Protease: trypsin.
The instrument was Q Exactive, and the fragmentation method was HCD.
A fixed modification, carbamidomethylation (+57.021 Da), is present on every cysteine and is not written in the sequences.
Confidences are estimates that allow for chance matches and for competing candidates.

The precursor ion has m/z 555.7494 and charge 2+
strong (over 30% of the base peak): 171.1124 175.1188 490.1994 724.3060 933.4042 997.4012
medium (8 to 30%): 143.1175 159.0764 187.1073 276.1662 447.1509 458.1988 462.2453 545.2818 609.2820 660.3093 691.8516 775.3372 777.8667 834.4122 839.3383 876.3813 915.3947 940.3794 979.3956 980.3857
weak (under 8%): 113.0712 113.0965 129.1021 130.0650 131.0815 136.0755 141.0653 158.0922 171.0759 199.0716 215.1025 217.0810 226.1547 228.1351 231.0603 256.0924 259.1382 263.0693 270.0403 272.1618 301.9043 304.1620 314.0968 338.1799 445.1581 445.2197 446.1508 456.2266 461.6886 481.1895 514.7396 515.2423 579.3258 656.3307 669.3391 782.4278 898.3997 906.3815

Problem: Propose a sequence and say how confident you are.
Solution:
1. IGTDDM(+15.99)WTR - high, 99%

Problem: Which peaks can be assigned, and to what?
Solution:
131.0815 → internal GT-CO
141.0653 → internal GT-H2O
143.1175 → a2
158.0922 → y1-NH3
159.0764 → internal GT
171.1124 → b2
175.1188 → y1
199.0716 → internal TD-H2O
217.0810 → internal TD
231.0603 → internal DD
259.1382 → y2-NH3
263.0693 → internal DM(+15.99)
272.1618 → b3
276.1662 → y2
445.2197 → y3-NH3
461.6886 → y7-H2O++
462.2453 → y3
490.1994 → y8-H2O++
545.2818 → y4-CH4SO
609.2820 → y4
660.3093 → y5-CH4SO
724.3060 → y5
775.3372 → y6-CH4SO
839.3383 → y6
876.3813 → y7-CH4SO
933.4042 → y8-CH4SO
940.3794 → y7
979.3956 → y8-H2O
980.3857 → y8-NH3
997.4012 → y8

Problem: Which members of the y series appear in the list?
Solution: y1, y2, y3, y4, y5, y6, y7 and y8.